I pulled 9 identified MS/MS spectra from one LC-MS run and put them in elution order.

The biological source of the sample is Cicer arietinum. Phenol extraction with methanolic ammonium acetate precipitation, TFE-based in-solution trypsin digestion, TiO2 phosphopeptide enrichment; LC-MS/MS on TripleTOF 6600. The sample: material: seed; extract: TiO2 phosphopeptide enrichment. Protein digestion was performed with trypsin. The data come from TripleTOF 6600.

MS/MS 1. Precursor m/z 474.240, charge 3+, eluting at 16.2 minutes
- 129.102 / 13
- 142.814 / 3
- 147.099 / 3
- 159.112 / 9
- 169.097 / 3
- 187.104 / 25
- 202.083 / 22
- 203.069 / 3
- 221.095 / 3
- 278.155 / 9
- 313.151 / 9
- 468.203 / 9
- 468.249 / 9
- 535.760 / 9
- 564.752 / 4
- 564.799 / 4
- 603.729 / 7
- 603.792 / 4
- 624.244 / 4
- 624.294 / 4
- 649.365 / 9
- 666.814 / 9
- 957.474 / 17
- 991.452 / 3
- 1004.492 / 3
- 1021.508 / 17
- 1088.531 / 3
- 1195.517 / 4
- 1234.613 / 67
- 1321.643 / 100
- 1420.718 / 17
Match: VSGGVEQDKGVSMK (strong)
Explained intensity: 76%
Order taken from the database: G3-V5, E6-D8, K9-G10, V11-S12, M13-K14
Peak identities: 1321.643: y13; 1234.613: y12; 187.104: b2; 202.083: int. SGG; 957.474: b10; 1021.508: y9; 1420.718: p; 129.102: y1-H2O; 159.112: a2; 278.155: y2; 649.365: y6; 169.097: b2-H2O

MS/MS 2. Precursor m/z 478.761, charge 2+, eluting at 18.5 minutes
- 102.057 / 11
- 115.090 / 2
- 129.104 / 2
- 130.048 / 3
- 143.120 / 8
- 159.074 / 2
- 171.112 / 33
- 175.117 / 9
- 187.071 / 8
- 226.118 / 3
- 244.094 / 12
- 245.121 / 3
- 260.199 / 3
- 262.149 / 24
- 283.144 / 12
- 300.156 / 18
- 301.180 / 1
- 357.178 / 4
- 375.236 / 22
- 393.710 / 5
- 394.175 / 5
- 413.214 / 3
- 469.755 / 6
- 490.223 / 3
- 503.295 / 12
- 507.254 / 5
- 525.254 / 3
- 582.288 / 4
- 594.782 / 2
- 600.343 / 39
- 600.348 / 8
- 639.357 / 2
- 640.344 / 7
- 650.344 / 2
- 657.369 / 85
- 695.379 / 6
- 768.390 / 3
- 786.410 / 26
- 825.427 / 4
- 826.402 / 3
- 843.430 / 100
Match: LGEGPQISR (very strong)
Explained intensity: 82%
Order taken from the database: none
Peak identities: 843.430: y8; 657.369: y6; 171.112: b2; 786.410: y7; 262.149: y2; 375.236: y3; 300.156: b3; 244.094: int. GEG; 503.295: y4; 175.117: y1; 143.120: a2; 600.348: y5; 187.071: int. GE; 640.344: y6-NH3; 469.755: p-H2O^2+; 695.379: b7; 393.710: y7^2+; 357.178: b4; 825.427: y8-H2O; 582.288: b6; 413.214: y8-H2O^2+; 768.390: y7-H2O; 226.118: int. PQ; 245.121: y2-NH3; 826.402: y8-NH3; 639.357: y6-H2O

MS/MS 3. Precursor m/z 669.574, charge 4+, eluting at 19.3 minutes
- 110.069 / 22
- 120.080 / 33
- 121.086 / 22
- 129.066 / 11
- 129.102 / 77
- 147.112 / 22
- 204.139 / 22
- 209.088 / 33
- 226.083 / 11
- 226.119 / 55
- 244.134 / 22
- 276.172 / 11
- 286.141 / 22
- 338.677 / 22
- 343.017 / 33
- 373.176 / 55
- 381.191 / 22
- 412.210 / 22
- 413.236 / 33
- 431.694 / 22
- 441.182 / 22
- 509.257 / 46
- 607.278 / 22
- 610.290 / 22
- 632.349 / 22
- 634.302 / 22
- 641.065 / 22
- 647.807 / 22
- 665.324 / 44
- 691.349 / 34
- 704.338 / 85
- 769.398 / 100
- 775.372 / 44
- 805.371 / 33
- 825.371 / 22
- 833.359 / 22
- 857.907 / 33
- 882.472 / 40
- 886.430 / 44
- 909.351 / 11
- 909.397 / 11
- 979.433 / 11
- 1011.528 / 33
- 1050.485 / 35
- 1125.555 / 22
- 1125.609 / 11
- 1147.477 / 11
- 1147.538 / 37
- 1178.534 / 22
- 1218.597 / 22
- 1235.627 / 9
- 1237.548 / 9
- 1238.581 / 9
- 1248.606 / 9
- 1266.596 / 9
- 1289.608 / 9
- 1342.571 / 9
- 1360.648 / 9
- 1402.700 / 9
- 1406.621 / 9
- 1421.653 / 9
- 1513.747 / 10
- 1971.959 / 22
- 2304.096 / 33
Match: DKEPPHGTVDAFQQNEINKDHAGK (strong)
Explained intensity: 52%
Order taken from the database: D1-K2, P4-H6, G7-V9, D10-A11, N18-G23
Peak identities: 769.398: y7; 704.338: b6; 129.102: y1-H2O; 373.176: b3; 226.119: b2-H2O; 509.257: y5-H2O; 665.324: p-NH3^4+; 882.472: y8; 1147.538: b11; 691.349: y12^2+; 120.080: immonium F; 857.907: y15^2+; 1011.528: y9; 110.069: immonium H; 147.112: y1; 244.134: b2; 286.141: int. VDA; 381.191: int. KDH; 647.807: b12^2+; 1125.555: y10; 1971.959: y18; 129.066: int. AG; 1235.627: y11-H2O

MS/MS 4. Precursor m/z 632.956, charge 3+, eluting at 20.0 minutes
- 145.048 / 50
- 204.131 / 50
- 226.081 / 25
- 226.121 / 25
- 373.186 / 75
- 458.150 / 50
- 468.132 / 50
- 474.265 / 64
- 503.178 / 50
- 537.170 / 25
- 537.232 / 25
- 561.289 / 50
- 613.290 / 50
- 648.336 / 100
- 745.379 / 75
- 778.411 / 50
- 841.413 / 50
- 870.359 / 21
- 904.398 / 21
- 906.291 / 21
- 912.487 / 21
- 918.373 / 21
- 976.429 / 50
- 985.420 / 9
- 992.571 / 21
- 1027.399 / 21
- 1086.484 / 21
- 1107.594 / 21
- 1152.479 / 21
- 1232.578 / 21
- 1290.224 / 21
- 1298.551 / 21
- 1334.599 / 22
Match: LSQSFSGSQDDPSSGNVGK (strong)
Explained intensity: 33%
Order taken from the database: L1-F5, S6-D11, G15-V17, G18-K19
Peak identities: 648.336: y7; 745.379: y8; 474.265: y5; 204.131: y2; 561.289: y6; 1334.599: y14; 1086.484: y11-NH3; 1152.479: b11

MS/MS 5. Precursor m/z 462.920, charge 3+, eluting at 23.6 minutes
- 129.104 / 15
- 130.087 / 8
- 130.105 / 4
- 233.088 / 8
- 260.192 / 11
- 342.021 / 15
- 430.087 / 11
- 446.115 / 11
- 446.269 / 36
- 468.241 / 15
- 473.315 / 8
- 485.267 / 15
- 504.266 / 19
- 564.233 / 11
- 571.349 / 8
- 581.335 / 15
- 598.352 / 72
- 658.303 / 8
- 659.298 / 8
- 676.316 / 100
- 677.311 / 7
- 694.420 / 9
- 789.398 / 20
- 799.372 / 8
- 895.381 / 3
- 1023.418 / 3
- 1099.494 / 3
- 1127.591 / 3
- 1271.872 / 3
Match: KVEQLLGDEDIK (strong)
Explained intensity: 69%
Order taken from the database: K1-Q4, G7-D8, E9-D10, I11-K12
Peak identities: 676.316: y6; 598.352: b5; 789.398: y7; 504.266: y4; 485.267: b4; 581.335: b5-NH3; 129.104: y1-H2O; 468.241: b4-NH3; 260.192: y2; 694.420: b6-NH3; 130.087: y1-NH3; 658.303: y6-H2O; 659.298: y6-NH3

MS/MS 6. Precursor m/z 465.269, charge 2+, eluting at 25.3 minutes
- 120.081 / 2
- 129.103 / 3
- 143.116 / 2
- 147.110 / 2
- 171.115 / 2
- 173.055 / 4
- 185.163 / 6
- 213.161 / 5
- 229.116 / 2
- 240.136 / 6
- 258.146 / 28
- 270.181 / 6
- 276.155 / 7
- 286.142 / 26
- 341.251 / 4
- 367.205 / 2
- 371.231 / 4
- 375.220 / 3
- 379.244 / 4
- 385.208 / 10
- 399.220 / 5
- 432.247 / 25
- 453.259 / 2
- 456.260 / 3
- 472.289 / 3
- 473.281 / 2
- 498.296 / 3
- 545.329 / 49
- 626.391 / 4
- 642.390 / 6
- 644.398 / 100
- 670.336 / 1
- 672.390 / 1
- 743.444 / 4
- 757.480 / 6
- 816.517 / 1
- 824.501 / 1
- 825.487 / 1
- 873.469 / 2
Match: DGIVLGVEK (very strong)
Explained intensity: 87%
Order taken from the database: D1-G2
Peak identities: 644.398: y6; 545.329: y5; 258.146: a3; 286.142: b3; 432.247: y4; 385.208: b4; 276.155: y2; 270.181: int. GIV; 757.480: y7; 185.163: int. IV-CO; 213.161: int. IV; 399.220: int. LGVE; 173.055: b2; 379.244: y7^2+; 626.391: y6-H2O; 375.220: y3; 129.103: y1-H2O; 456.260: p-H2O^2+; 498.296: b5; 367.205: b4-H2O; 147.110: y1; 229.116: int. VE

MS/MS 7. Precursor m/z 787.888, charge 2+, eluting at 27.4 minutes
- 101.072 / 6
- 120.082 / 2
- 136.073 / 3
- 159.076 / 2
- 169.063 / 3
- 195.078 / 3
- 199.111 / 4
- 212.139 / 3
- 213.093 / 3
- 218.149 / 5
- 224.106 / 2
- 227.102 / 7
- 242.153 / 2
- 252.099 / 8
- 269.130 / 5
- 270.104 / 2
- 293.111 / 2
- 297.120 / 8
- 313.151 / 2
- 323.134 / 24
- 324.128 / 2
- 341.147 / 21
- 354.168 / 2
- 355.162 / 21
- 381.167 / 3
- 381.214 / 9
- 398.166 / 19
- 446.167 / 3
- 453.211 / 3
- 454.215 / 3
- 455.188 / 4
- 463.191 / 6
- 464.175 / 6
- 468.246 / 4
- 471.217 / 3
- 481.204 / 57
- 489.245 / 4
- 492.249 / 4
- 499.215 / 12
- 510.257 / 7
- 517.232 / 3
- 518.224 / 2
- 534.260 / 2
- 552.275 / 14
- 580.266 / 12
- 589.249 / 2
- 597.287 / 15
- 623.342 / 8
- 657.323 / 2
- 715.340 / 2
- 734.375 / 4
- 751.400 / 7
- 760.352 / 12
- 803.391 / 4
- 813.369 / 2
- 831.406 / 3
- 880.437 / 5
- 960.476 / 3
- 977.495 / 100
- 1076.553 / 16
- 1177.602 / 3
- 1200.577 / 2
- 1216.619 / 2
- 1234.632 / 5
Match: [-17.0265]-QTQGTVPEQLEYAK (very strong)
Explained intensity: 78%
Order taken from the database: Q1-Q3, A13-K14
Peak identities: 977.495: y8; 481.204: b5-H2O; 323.134: b3-H2O; 355.162: int. PEQ; 341.147: b3; 398.166: b4; 1076.553: y9; 597.287: int. PEQLE; 760.352: int. PEQLEY; 580.266: b6-H2O; 499.215: b5; 381.214: y3; 623.342: y5; 227.102: int. PE; 510.257: y4; 751.400: y6; 101.072: immonium Q; 1234.632: y11; 218.149: y2; 880.437: y7; 489.245: y8^2+; 468.246: int. PEQL; 734.375: y6-NH3; 492.249: y4-H2O; 1177.602: y10; 136.073: immonium Y; 195.078: b2-H2O; 471.217: a5; 960.476: y8-NH3; 159.076: int. GT; 293.111: int. EY; 313.151: a3; 1216.619: y11-H2O

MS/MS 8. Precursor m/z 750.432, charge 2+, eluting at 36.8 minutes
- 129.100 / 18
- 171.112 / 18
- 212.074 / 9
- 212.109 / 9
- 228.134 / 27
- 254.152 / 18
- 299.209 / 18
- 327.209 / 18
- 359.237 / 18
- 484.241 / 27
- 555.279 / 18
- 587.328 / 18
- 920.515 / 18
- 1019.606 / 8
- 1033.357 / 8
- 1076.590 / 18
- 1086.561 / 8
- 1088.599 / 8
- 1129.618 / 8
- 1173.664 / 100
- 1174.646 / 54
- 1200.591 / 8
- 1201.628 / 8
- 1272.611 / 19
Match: VAGVPGVTEALFLAR (very strong)
Explained intensity: 56%
Order taken from the database: V1-A2, T8-F12, L13-R15
Peak identities: 1173.664: y11; 228.134: b3; 484.241: int. PGVTE; 171.112: b2; 327.209: b4; 359.237: y3; 587.328: y11^2+; 920.515: y8; 1076.590: y10; 1019.606: y9

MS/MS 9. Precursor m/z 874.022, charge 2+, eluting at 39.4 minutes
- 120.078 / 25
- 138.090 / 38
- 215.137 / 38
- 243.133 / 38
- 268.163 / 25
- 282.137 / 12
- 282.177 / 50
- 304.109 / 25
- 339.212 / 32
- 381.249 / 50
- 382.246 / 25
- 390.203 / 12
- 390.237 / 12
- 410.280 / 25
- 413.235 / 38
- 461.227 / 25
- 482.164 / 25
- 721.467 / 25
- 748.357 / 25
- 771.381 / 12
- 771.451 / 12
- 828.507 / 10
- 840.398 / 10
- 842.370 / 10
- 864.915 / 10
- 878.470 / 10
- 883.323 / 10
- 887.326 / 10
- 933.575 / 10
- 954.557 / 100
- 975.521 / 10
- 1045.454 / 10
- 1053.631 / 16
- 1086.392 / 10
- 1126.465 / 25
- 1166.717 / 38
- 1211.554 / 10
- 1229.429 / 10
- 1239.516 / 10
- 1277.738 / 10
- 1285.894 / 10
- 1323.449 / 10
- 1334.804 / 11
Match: ELIGPALVPALVLAGEGK (strong)
Explained intensity: 42%
Order taken from the database: E1-L2, I3-G4, P5-A6, P9-L13, G15-K18
Peak identities: 954.557: y10; 381.249: int. LIGP; 215.137: a2; 243.133: b2; 413.235: b4; 1166.717: y12; 268.163: int. IGP; 461.227: y5; 1053.631: y11; 390.203: y4; 1334.804: y14